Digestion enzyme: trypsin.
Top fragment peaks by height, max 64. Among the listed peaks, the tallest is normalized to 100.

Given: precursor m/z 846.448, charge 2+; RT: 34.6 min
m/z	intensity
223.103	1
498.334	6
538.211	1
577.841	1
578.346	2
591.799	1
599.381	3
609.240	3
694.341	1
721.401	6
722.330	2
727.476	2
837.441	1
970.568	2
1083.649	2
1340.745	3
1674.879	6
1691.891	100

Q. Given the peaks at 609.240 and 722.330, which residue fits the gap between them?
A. Difference 113.090, in line with leucine or isoleucine (L/I) (residue mass 113.084).

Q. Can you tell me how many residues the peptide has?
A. Residues: 15.

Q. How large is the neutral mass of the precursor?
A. First m/z − 1.00728, then × 2: 1690.881 Da.

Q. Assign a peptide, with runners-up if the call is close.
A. SYTGEALDQKTPLLR
Confidence: 99%

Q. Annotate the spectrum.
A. 1691.89 prec | 498.33 y(4) | 721.40 y(13)(2+) | 599.38 y(5) | 1340.75 y(12) | 609.24 b(6) | 1083.65 y(9) | 722.33 b(7) | 727.48 y(6) | 970.57 y(8) | 538.21 b(5) | 223.10 a(2) | 837.44 prec-18(2+) | 577.84 y(10)(2+) | 694.34 b(13)-17(2+)

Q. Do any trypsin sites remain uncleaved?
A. The enzyme failed to cut after K10, giving a count of 1.

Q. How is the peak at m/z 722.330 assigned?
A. m/z 722.330 = b(7); the first 7 residues (SYTGEAL), charge 1+.

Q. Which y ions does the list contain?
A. y4, y5, y6, y8, y9, y10, y12 and y13.